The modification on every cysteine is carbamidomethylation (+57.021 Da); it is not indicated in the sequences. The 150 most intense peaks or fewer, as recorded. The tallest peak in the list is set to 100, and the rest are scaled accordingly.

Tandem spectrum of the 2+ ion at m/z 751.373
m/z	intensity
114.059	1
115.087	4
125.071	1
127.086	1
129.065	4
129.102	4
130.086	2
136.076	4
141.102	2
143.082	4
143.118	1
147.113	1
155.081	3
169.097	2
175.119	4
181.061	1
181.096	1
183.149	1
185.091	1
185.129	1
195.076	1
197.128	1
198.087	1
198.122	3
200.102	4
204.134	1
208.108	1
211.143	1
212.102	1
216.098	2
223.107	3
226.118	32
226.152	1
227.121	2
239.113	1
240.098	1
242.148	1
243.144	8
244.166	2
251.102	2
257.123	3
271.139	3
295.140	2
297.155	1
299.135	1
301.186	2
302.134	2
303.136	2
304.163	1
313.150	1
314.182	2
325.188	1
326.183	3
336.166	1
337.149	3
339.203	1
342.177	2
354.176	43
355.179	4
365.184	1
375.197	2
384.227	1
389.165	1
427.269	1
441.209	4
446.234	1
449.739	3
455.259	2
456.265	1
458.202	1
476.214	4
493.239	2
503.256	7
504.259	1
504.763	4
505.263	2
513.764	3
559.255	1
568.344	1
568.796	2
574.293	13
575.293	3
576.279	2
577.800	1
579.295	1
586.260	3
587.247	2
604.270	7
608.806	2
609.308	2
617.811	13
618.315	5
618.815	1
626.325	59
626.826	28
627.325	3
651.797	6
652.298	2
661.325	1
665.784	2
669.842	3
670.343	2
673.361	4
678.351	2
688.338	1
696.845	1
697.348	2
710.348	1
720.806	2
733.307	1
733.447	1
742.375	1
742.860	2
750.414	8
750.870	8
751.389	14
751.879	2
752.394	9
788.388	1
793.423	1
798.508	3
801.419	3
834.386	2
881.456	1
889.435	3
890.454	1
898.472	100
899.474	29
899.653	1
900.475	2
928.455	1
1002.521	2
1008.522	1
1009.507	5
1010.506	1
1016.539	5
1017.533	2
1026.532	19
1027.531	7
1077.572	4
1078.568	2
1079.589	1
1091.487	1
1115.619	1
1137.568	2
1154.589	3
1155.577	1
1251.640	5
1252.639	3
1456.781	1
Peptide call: YSPQQPQVAGAAER
Confidence in the match: almost certain, 99%
PTMs: none
Theoretical neutral mass: 1500.7321 Da
Bonds covered: 13 of 13
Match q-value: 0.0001
Peak annotations:
| m/z | ion |
|---|---|
| 115.087 | internal AA-CO |
| 129.065 | internal AG |
| 136.076 | Y immonium |
| 143.082 | internal AA |
| 175.119 | y1 |
| 185.091 | internal SP |
| 198.122 | internal PQ-CO |
| 200.102 | internal AGA |
| 223.107 | a2 |
| 226.118 | internal PQ |
| 227.121 | internal PQ 13C |
| 251.102 | b2 |
| 257.123 | internal QQ |
| 271.139 | internal AGAA |
| 295.140 | internal SPQ-H2O |
| 304.163 | y2 |
| 313.150 | internal SPQ |
| 325.188 | internal PQV |
| 354.176 | internal PQQ |
| 355.179 | internal PQQ 13C |
| 375.197 | y3 |
| 441.209 | internal SPQQ |
| 446.234 | y4 |
| 449.739 | y9 2+ |
| 458.202 | b4-H2O |
| 476.214 | b4 |
| 503.256 | y5 |
| 504.259 | y5 13C |
| 504.763 | y10-H2O 2+ |
| 505.263 | y10-H2O 2+ 13C |
| 513.764 | y10 2+ |
| 568.796 | y11-H2O 2+ |
| 574.293 | y6 |
| 575.293 | y6 13C |
| 576.279 | a5 |
| 577.800 | y11 2+ |
| 586.260 | b5-H2O |
| 587.247 | b5-NH3 |
| 604.270 | b5 |
| 617.811 | y12-NH3 2+ |
| 618.315 | y12-NH3 2+ 13C |
| 618.815 | y12-NH3 2+ 13C2 |
| 626.325 | y12 2+ |
| 626.826 | y12 2+ 13C |
| 627.325 | y12 2+ 13C2 |
| 661.325 | y13-NH3 2+ |
| 669.842 | y13 2+ |
| 670.343 | y13 2+ 13C |
| 673.361 | y7 |
| 678.351 | internal PQQPQV |
| 742.860 | parent-NH3 2+ |
| 801.419 | y8 |
| 898.472 | y9 |
| 899.474 | y9 13C |
| 900.475 | y9 13C2 |
| 928.455 | b8 |
| 1008.522 | y10-H2O |
| 1009.507 | y10-NH3 |
| 1010.506 | y10-NH3 13C |
| 1026.532 | y10 |
| 1027.531 | y10 13C |
| 1137.568 | y11-NH3 |
| 1154.589 | y11 |
| 1251.640 | y12 |
| 1252.639 | y12 13C |

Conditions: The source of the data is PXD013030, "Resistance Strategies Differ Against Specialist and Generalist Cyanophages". The digesting enzyme was trypsin. The spectra come from Q Exactive, and fragmentation was by HCD.